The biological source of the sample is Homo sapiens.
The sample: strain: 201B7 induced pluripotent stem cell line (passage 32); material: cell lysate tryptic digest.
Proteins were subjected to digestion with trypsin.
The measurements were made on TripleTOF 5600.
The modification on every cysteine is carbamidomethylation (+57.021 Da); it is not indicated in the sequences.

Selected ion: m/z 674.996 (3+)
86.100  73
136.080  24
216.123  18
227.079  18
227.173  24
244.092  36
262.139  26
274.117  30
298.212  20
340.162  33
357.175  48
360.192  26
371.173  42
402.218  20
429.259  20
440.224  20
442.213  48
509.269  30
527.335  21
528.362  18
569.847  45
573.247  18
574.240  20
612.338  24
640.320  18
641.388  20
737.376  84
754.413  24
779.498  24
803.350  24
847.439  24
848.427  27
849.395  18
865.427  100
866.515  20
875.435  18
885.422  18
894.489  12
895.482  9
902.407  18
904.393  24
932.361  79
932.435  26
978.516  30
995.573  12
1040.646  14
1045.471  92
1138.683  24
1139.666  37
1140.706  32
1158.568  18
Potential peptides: {"CPLAMTEELLQDLAQYK": "99%"}
Chemical formula: C88H143N21O29S2; Matched intensity: 40%; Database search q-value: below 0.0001; Source protein: Protein SDA1 homolog (SDAD1, Q9NVU7); Species: Homo sapiens; Precursor neutral mass: 2021.966 Da; Order not shown by the fragments: C1-L3, T6-E7, E8-L9, D12-L13, A14-K17
Ion assignments:
86.100  73 unassigned
136.080  24 unassigned
216.123  18 unassigned
227.079  18 unassigned
227.173  24 unassigned
244.092  36 unassigned
262.139  26 unassigned
274.117  30 unassigned
298.212  20 unassigned
340.162  33 unassigned
357.175  48 int LQD
360.192  26 y6-H2O++
371.173  42 b3+
402.218  20 unassigned
429.259  20 unassigned
440.224  20 unassigned
442.213  48 b4+
509.269  30 y4+
527.335  21 unassigned
528.362  18 unassigned
569.847  45 unassigned
573.247  18 b5+
574.240  20 unassigned
612.338  24 unassigned
640.320  18 unassigned
641.388  20 unassigned
737.376  84 y6+
754.413  24 unassigned
779.498  24 unassigned
803.350  24 b7+
847.439  24 y7-H2O+
848.427  27 y7-NH3+
849.395  18 unassigned
865.427  100 y7+
866.515  20 unassigned
875.435  18 unassigned
885.422  18 unassigned
894.489  12 unassigned
895.482  9 unassigned
902.407  18 unassigned
904.393  24 unassigned
932.361  79 unassigned
932.435  26 unassigned
978.516  30 y8+
995.573  12 unassigned
1040.646  14 unassigned
1045.471  92 b9+
1138.683  24 unassigned
1139.666  37 unassigned
1140.706  32 unassigned
1158.568  18 b10+